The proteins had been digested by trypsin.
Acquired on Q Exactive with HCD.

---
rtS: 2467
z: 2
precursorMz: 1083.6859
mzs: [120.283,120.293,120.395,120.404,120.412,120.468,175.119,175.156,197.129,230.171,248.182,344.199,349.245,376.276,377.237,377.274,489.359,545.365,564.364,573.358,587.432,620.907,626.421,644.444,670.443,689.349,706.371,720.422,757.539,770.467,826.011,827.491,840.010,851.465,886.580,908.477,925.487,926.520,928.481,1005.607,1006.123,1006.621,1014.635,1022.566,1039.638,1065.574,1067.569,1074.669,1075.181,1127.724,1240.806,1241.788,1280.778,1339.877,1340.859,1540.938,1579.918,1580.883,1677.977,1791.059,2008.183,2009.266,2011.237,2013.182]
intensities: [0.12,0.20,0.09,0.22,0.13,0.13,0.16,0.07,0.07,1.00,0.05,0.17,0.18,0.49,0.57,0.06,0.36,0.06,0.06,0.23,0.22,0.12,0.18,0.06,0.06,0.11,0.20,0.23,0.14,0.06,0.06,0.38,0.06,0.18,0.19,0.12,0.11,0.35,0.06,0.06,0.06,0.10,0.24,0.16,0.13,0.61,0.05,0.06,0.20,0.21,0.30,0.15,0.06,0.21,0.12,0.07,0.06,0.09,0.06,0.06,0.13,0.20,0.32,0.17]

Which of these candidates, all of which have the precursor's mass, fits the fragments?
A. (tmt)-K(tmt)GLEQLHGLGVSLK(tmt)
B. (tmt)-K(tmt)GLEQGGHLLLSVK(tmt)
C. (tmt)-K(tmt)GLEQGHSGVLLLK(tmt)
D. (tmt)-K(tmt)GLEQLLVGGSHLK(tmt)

Candidate D.

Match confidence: firm, 99%
Explained peaks: tag ion 230.171, y1 376.276, y2 489.359, b1 587.432, b7^2 620.907, y3 626.421, b2 644.444, b8^2 670.443, b3 757.539, y5 770.467, y6 827.491, b4 886.580, b5 1014.635, y8 1039.638, precursor-H2O^2 1074.669, precursor-NH3^2 1075.181, b6 1127.724, b7 1240.806, y10 1280.778, b8 1339.877, b11 1540.938, y13 1579.918, b12 1677.977, b13 1791.059